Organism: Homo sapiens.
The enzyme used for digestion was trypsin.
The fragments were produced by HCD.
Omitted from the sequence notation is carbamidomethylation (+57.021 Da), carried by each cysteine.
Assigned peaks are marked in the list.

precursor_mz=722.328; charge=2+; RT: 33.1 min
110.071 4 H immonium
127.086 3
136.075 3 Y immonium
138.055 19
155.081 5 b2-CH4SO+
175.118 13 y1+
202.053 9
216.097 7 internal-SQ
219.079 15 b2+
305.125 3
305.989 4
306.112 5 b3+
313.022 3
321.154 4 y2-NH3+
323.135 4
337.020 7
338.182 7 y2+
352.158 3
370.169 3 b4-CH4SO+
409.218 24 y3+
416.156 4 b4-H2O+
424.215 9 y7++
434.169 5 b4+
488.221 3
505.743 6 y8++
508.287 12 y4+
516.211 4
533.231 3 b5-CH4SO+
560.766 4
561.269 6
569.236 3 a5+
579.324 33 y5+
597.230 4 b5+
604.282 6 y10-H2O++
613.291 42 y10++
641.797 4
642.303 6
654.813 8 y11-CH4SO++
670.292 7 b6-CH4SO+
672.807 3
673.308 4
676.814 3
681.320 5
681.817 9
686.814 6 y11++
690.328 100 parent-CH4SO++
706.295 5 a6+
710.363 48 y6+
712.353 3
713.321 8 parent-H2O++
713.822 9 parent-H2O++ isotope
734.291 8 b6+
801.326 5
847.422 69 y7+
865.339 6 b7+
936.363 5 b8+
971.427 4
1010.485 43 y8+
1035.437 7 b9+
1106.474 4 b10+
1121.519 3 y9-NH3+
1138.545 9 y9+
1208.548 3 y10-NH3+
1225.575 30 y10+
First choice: AM[Oxidation]SQYHMAVAYR
Posterior probability: 99%
Could also be: none in contention
Modifications: oxidation on M2; Molecular formula: C62H94N18O18S2; Source protein: 43 kDa receptor-associated protein of the synapse (RAPSN, Q13702); Position in protein: 206-217; Observed mass: 1442.641 Da; Residues whose order the peaks leave open: none